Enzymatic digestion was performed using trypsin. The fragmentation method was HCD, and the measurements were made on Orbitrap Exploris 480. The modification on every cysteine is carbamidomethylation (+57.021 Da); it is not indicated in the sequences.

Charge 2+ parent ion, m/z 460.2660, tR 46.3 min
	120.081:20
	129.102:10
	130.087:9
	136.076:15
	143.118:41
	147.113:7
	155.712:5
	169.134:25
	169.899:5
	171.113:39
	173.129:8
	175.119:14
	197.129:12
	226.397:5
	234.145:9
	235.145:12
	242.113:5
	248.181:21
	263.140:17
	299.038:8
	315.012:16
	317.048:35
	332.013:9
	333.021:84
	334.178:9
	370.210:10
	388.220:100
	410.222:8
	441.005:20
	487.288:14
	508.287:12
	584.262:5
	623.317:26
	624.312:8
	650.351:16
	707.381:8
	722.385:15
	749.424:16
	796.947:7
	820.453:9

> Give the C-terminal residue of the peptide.
Lysine (K).

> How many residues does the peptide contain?
9 residues in total.

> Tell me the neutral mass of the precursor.
918.517 Da. Working: subtract the proton mass 1.00728 from the m/z, then multiply by 2.

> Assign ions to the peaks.
129.10,y1-H2O
130.09,y1-NH3
136.08,Imm-Y
143.12,a2
147.11,y1
169.13,VP-CO internal
171.11,b2
197.13,VP internal
234.15,y2
235.15,y5-H2O²⁺
242.11,PGS internal
263.14,VY internal
334.18,AVY internal
370.21,y4-H2O
388.22,y4
487.29,y5
650.35,y6
749.42,y7
820.45,y8

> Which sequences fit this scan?
VAVYVPGSK
Confidence: high

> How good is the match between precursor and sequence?
theoretical_mz=460.2660; error=0.0 ppm.

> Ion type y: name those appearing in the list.
y1, y2, y4, y5, y6, y7 and y8.

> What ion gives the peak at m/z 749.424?
For m/z 749.424, the assignment is y7: the last 7 residues (VYVPGSK), charge 1+.

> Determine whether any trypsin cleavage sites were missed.
No site was missed.